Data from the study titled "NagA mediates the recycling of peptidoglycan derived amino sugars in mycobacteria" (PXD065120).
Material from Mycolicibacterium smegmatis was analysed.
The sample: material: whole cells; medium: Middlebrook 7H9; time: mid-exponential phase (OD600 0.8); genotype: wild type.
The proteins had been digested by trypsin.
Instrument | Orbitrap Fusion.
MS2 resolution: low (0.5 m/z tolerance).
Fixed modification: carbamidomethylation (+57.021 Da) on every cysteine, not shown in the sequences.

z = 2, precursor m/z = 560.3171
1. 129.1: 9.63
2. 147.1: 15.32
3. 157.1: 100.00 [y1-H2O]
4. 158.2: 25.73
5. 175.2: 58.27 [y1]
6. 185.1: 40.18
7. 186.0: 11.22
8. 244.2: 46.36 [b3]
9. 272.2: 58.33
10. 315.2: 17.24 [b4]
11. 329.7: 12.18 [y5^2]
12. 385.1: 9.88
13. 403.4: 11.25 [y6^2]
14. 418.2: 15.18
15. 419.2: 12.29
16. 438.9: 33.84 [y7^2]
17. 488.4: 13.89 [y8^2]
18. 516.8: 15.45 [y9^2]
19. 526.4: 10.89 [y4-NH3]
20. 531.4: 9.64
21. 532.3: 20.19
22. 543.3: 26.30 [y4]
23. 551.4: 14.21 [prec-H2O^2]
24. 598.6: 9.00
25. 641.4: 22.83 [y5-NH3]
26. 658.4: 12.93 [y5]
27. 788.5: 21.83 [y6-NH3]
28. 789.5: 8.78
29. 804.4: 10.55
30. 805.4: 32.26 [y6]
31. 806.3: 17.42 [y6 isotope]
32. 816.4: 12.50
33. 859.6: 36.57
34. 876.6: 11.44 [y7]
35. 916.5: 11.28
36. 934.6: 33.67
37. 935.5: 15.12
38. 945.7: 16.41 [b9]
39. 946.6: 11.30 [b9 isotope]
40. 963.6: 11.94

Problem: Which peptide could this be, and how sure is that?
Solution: SGVAFDVLRR
Estimated confidence: 99%
Next best: none in contention